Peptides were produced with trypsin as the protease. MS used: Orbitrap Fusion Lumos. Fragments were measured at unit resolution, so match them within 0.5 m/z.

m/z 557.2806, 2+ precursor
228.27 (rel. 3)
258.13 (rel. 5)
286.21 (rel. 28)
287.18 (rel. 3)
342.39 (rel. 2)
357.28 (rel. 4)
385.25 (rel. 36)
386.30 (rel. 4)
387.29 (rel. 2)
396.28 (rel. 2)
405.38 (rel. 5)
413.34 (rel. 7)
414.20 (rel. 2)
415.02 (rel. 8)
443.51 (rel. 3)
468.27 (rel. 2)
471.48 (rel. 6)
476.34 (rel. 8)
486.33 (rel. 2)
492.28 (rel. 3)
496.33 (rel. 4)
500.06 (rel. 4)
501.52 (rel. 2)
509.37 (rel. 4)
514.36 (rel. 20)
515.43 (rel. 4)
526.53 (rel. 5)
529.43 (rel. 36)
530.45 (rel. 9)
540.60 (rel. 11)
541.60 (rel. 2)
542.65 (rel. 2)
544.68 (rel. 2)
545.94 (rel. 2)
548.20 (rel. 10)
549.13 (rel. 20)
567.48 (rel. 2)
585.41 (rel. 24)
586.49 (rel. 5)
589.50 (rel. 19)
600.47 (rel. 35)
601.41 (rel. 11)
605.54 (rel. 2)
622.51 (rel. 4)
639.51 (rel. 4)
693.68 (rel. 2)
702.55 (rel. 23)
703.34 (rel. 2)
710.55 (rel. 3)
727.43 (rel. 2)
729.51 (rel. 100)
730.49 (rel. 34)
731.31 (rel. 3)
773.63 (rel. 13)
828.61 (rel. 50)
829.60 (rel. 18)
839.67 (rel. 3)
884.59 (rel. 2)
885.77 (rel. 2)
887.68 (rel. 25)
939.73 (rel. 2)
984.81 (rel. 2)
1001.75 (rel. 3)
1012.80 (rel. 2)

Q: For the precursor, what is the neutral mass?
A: Applying (m/z − 1.00728) × 2 yields 1112.547 Da.

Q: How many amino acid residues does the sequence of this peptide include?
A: A total of 11 residues.

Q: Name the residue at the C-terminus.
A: R, arginine.

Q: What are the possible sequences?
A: DGLVEAPEGAR
Confidence in the match: 99%

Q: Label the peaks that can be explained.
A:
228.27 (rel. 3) [y2-H2O]
258.13 (rel. 5) [unknown]
286.21 (rel. 28) [b3]
287.18 (rel. 3) [unknown]
342.39 (rel. 2) [unknown]
357.28 (rel. 4) [a4]
385.25 (rel. 36) [b4]
386.30 (rel. 4) [b4 M+1]
387.29 (rel. 2) [unknown]
396.28 (rel. 2) [unknown]
405.38 (rel. 5) [unknown]
413.34 (rel. 7) [unknown]
414.20 (rel. 2) [unknown]
415.02 (rel. 8) [y8²⁺]
443.51 (rel. 3) [unknown]
468.27 (rel. 2) [unknown]
471.48 (rel. 6) [y9²⁺]
476.34 (rel. 8) [unknown]
486.33 (rel. 2) [unknown]
492.28 (rel. 3) [unknown]
496.33 (rel. 4) [b5-H2O]
500.06 (rel. 4) [y10²⁺]
501.52 (rel. 2) [unknown]
509.37 (rel. 4) [unknown]
514.36 (rel. 20) [b5]
515.43 (rel. 4) [b5 M+1]
526.53 (rel. 5) [unknown]
529.43 (rel. 36) [y5]
530.45 (rel. 9) [y5 M+1]
540.60 (rel. 11) [unknown]
541.60 (rel. 2) [unknown]
542.65 (rel. 2) [unknown]
544.68 (rel. 2) [unknown]
545.94 (rel. 2) [unknown]
548.20 (rel. 10) [parent-H2O²⁺]
549.13 (rel. 20) [unknown]
567.48 (rel. 2) [b6-H2O]
585.41 (rel. 24) [b6]
586.49 (rel. 5) [b6 M+1]
589.50 (rel. 19) [unknown]
600.47 (rel. 35) [y6]
601.41 (rel. 11) [y6 M+1]
605.54 (rel. 2) [unknown]
622.51 (rel. 4) [unknown]
639.51 (rel. 4) [unknown]
693.68 (rel. 2) [unknown]
702.55 (rel. 23) [unknown]
703.34 (rel. 2) [unknown]
710.55 (rel. 3) [unknown]
727.43 (rel. 2) [unknown]
729.51 (rel. 100) [y7]
730.49 (rel. 34) [y7 M+1]
731.31 (rel. 3) [unknown]
773.63 (rel. 13) [unknown]
828.61 (rel. 50) [y8]
829.60 (rel. 18) [y8 M+1]
839.67 (rel. 3) [unknown]
884.59 (rel. 2) [unknown]
885.77 (rel. 2) [unknown]
887.68 (rel. 25) [unknown]
939.73 (rel. 2) [unknown]
984.81 (rel. 2) [unknown]
1001.75 (rel. 3) [unknown]
1012.80 (rel. 2) [unknown]

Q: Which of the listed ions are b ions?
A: b3, b4, b5 and b6.

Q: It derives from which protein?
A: Long-chain-fatty-acid--CoA ligase (SELMODRAFT_99821, D8RRN3), residues 34 to 44; the same sequence is also encoded elsewhere (other genes: 1).